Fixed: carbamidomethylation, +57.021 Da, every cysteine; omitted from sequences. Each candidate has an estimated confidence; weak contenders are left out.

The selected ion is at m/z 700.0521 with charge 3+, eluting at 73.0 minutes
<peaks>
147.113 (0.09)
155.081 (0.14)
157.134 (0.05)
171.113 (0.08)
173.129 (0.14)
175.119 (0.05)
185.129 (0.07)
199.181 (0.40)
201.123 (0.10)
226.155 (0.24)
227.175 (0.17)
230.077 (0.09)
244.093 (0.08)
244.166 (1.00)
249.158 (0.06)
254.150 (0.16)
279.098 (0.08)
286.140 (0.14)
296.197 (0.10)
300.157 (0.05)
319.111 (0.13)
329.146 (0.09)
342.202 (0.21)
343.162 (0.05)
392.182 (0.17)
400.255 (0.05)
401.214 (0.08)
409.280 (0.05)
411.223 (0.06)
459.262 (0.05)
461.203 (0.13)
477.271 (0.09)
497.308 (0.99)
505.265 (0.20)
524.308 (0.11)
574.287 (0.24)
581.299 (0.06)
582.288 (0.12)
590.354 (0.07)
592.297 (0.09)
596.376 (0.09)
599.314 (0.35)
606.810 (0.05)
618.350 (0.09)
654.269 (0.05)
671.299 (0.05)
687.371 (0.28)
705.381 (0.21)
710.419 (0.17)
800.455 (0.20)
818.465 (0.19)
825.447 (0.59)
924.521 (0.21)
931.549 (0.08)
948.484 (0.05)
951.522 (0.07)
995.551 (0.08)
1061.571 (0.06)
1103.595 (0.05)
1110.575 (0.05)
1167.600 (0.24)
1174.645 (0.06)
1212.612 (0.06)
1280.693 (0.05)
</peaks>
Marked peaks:
ion	m/z
y(1) +K	147.113
y(2) +P	244.166
y(4) +GV	400.255
y(5) +P	497.308
y(5)^2	249.158
y(6) +V	596.376
y(7) +N	710.419
y(8) +D	825.447
y(9) +V	924.521
y(10) +A	995.551
y(11) +D	1110.575
y(12) +G	1167.600
y(13) +I	1280.693
b(2) +II	227.175
b(3) +D	342.202
b(4) +Y	505.265
b(5) +L	618.350
b(6) +S	705.381
b(7) +L	818.465
b(8) +I	931.549
b(10) +GD	1103.595
b(11) +A	1174.645
y(2)-H2O	226.155
b(6)-H2O	687.371
b(7)-H2O	800.455
a(2)	199.181
a(4)	477.271
a(5)	590.354
internal-PG	155.081
internal-IG	171.113
internal-LS-CO	173.129
internal-LS	201.123
internal-DN	230.077
internal-GDA	244.093
internal-VPG	254.150
internal-DY	279.098
internal-IGD	286.140
internal-VDN	329.146
internal-GDAV	343.162
internal-IDY	392.182
Top candidate: IIDYLSLIGDAVDNVPGVPK
ID confidence: 99%
Alternatives: nothing close
Elemental formula: C96H156N22O30; Theoretical neutral mass: 2097.1358 Da; Matched intensity: 78%; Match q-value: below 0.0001; From protein: DNA polymerase I (polA, Q0K851); Position in protein: 175-194; Residues whose order the peaks leave open: G17-V18

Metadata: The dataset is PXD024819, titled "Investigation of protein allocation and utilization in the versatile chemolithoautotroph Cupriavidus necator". Sampled organism(s): Cupriavidus necator H16. The protease used was trypsin. The mass spectrometer used was Q Exactive HF, with HCD as the fragmentation method.